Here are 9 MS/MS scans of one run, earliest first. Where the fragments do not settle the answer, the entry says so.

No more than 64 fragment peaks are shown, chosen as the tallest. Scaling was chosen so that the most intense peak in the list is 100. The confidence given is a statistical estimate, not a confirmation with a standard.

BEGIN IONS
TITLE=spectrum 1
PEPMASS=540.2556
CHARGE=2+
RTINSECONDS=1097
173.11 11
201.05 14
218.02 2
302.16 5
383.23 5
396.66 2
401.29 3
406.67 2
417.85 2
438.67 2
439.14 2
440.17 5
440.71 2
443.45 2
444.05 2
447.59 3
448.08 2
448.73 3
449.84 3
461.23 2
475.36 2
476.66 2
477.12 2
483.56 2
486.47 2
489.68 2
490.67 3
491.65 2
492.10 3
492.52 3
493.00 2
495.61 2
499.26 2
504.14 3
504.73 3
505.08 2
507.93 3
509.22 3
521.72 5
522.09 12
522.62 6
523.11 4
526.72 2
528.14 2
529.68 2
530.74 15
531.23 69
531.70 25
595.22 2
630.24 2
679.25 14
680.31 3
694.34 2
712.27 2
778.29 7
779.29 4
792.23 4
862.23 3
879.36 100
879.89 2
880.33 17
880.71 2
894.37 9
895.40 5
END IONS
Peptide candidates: {"TVTVNDCEAK": "confident"}
PTMs: none; Precursor error: +0.2 ppm; Protein match: Sodium- and chloride-dependent GABA transporter 3 (Slc6a11, P31650); Protein's organism: Mus musculus; Neutral mass: 1078.497 Da
Peak annotations: 879.36 is y8 | 531.23 is parent-H2O++ | 679.25 is y6 | 201.05 is b2 | 173.11 is a2 | 778.29 is y7 | 302.16 is b3 | 440.17 is y8++ | 383.23 is b4-H2O | 779.29 is y7 M+1 | 401.29 is b4 | 680.31 is y6 M+1 | 630.24 is b6 | 218.02 is y2

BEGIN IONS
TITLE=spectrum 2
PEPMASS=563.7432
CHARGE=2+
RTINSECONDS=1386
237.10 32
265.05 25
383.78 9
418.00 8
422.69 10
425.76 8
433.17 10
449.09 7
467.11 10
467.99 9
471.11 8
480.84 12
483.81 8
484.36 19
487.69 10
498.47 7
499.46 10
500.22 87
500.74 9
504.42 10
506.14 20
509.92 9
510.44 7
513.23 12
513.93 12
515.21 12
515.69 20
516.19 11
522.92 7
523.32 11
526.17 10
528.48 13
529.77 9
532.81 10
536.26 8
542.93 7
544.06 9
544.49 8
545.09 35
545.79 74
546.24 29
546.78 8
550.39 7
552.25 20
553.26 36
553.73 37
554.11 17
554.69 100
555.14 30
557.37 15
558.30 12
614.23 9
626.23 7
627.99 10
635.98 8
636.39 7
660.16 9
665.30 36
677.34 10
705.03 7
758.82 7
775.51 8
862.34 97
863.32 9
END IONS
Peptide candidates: {"TYSDFGTQAH": "doubtful"}
Neutral mass: 1125.472 Da
Peak annotations: 554.69 is parent-H2O++ | 862.34 is y8 | 237.10 is a2 | 265.05 is b2 | 513.23 is y5 | 467.11 is b4 | 863.32 is y8 M+1 | 660.16 is y6 | 614.23 is b5 | 775.51 is y7 | 449.09 is b4-H2O

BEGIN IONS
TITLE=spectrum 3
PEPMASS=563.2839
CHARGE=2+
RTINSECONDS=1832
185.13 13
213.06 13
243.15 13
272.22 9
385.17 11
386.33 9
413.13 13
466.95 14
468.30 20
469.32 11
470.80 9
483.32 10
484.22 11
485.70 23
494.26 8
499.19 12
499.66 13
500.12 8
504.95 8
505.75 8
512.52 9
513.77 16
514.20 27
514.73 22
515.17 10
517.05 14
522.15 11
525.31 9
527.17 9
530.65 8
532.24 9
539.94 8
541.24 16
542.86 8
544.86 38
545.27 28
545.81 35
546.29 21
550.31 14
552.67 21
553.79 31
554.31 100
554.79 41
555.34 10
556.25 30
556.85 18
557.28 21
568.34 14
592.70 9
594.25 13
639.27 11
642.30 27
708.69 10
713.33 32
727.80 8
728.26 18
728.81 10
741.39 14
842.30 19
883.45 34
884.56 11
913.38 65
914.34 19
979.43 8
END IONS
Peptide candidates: {"VIATFACSGEK": "confident"}
PTMs: none; Precursor error: -0.3 ppm; Protein match: 4-trimethylaminobutyraldehyde dehydrogenase (Aldh9a1, Q9JLJ2); Protein's organism: Mus musculus; Neutral mass: 1124.553 Da
Peak annotations: 554.31 is parent-H2O++ | 913.38 is y9 | 914.34 is y9 M+1 | 842.30 is y8 | 513.77 is y10++ | 741.39 is y7 | 213.06 is b2 | 185.13 is a2 | 594.25 is y6 | 385.17 is b4 | 532.24 is b5 | 979.43 is b10 | 504.95 is y10-H2O++

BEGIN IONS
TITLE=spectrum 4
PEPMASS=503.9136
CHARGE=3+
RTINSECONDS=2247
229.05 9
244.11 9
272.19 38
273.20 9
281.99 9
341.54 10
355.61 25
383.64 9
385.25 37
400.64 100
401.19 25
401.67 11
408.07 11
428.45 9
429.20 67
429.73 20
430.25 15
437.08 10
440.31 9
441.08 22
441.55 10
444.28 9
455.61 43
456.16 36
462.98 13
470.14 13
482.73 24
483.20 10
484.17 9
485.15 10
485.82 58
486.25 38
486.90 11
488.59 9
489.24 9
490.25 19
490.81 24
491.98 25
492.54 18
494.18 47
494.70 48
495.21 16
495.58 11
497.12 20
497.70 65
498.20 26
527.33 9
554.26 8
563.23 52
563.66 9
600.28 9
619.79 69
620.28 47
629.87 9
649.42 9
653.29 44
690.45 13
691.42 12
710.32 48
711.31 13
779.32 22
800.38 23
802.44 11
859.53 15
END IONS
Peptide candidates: {"DHGPVFGPCSQLPR": "fairly confident"}
PTMs: none; Precursor error: -0.3 ppm; Protein match: Retinaldehyde-binding protein 1 (Rlbp1, Q9Z275); Protein's organism: Mus musculus; Neutral mass: 1508.719 Da
Peak annotations: 400.64 is y7++ | 619.79 is b12++ | 429.20 is y8++ | 563.23 is b11++ | 710.32 is b7 | 653.29 is b6 | 455.61 is b9++ | 272.19 is y2 | 385.25 is y3 | 498.20 is parent-H2O+++ | 355.61 is b7++ | 800.38 is y7 | 711.31 is b7 M+1 | 600.28 is y5

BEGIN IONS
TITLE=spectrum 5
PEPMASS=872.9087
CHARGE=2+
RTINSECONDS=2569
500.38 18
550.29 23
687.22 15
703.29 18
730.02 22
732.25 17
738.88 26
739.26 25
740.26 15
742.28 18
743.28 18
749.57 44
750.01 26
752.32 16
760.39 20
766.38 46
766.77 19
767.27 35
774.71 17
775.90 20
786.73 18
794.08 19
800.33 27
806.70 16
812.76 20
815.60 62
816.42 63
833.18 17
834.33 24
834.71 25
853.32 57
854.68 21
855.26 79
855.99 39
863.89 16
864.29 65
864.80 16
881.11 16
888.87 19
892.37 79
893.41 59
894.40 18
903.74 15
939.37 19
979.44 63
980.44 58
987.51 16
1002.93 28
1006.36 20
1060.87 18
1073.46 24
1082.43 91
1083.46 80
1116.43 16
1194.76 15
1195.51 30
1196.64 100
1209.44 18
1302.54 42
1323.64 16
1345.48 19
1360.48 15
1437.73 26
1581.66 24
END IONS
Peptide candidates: {"ITGDYLCSPEENIYK": "fairly confident"}
PTMs: none; Precursor error: +0.2 ppm; Protein match: Protein unc-119 homolog A (Unc119, Q9Z2R6); Protein's organism: Mus musculus; Neutral mass: 1743.803 Da
Peak annotations: 1082.43 is y9 | 892.37 is y7 | 864.29 is parent-H2O++ | 816.42 is y14++ | 979.44 is y8 | 853.32 is b8 | 766.38 is b7 | 1195.51 is y10 | 1581.66 is b14-NH3 | 550.29 is b5

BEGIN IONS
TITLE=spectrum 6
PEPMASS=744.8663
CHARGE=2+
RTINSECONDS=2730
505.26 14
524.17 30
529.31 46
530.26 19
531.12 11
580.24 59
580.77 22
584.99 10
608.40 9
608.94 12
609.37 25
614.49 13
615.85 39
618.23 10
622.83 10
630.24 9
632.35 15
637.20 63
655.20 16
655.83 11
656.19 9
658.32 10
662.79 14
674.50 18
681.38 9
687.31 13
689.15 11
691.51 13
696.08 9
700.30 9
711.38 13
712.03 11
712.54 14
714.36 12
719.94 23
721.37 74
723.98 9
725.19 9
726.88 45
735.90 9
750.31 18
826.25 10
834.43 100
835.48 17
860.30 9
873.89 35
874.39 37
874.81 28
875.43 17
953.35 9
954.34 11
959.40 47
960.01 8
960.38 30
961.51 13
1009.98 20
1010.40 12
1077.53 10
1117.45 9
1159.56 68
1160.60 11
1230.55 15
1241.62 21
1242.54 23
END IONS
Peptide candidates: {"EEAPDILCLQETK": "confident"}
PTMs: none; Precursor error: +0.2 ppm; Protein match: DNA repair nuclease/redox regulator APEX1 (Apex1, P28352); Protein's organism: Mus musculus; Neutral mass: 1487.718 Da
Peak annotations: 834.43 is y7 | 721.37 is y6 | 1159.56 is y10 | 637.20 is b6-H2O | 580.24 is y10++ | 615.85 is y11++ | 524.17 is b5-H2O | 1241.62 is b11 | 750.31 is b7-H2O | 835.48 is y7 M+1 | 655.20 is b6 | 1230.55 is y11 | 505.26 is y4 | 1160.60 is y10 M+1 | 618.23 is y5 | 735.90 is parent-H2O++

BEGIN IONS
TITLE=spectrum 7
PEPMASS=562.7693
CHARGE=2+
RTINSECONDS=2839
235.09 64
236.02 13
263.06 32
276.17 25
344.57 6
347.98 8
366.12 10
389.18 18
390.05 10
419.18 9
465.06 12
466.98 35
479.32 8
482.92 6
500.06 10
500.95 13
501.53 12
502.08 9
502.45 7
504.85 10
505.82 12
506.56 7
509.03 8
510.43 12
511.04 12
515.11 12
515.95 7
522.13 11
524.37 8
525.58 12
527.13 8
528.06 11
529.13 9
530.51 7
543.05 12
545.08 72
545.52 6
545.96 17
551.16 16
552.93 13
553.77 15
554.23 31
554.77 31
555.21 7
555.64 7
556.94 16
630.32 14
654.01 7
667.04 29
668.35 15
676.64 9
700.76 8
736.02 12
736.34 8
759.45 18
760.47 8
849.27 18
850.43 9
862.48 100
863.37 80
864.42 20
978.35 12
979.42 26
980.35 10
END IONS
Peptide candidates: {"DFCEQLLEK": "confident"}
PTMs: none; Precursor error: +1.9 ppm; Protein match: Rhodopsin kinase GRK1 (Grk1, Q9WVL4); Protein's organism: Mus musculus; Neutral mass: 1123.524 Da
Peak annotations: 862.48 is y7 | 235.09 is a2 | 263.06 is b2 | 276.17 is y2 | 849.27 is b7 | 759.45 is y6 | 389.18 is y3 | 553.77 is parent-H2O++ | 630.32 is y5 | 978.35 is b8 | 366.12 is b3 | 850.43 is b7 M+1 | 736.34 is b6 | 347.98 is b3-H2O | 760.47 is y6 M+1

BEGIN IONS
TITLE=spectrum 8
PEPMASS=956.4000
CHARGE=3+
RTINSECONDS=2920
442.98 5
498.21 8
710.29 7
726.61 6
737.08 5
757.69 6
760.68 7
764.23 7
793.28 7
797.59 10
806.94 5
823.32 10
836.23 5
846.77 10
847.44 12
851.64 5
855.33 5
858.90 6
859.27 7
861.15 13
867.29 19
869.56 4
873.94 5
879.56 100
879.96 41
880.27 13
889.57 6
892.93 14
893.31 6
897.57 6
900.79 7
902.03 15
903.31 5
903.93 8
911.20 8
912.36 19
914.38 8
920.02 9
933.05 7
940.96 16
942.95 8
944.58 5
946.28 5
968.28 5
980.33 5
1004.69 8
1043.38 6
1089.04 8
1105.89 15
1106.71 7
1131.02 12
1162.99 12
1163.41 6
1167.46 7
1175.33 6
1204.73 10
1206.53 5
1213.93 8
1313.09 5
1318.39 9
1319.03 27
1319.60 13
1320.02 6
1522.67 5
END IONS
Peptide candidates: {"TEPLTEEMEDPEHPEGMNDSFFER at M+1": "fairly confident"}
PTMs: none; Protein match: Retinal-specific phospholipid-transporting ATPase ABCA4 (Abca4, O35600); Protein's organism: Mus musculus; Neutral mass: 2866.178 Da (M+1 peak)
Peak annotations: 879.56 is y22+++ | 1319.03 is y22++ | 1162.99 is y19++ | 847.44 is y21+++ | 846.77 is y14++ | 1204.73 is y20-H2O++ | 797.59 is y13++ | 914.38 is y7 | 903.93 is y15++

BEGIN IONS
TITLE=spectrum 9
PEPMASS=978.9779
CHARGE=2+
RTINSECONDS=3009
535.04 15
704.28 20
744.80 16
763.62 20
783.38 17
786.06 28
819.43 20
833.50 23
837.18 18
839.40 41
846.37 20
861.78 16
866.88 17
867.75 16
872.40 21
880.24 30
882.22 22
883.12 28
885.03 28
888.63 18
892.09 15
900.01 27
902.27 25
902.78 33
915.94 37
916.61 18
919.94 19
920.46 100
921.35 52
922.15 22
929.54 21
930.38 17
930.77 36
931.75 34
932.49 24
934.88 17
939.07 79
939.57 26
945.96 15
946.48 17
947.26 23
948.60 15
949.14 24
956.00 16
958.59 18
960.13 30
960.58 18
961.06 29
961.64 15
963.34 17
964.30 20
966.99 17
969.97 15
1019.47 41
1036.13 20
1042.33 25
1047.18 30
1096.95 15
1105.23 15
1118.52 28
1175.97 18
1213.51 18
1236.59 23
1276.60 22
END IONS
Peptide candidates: {"LASMDYSAVVSEEDLVTK": "leaning"}
Neutral mass: 1955.941 Da
Peak annotations: 920.46 is y8 | 921.35 is y8 M+1 | 839.40 is b8 | 1019.47 is y9 | 1118.52 is y10 | 833.50 is y7 | 1276.60 is y12 | 704.28 is y6 | 969.97 is parent-H2O++

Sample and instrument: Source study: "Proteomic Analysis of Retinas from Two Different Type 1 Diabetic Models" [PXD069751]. The sample was sourced from Mus musculus. Conditions of this sample: material: retina. Protein cleavage by trypsin. Measured on Orbitrap Eclipse (CID). Fragment m/z values are accurate only to about 0.5.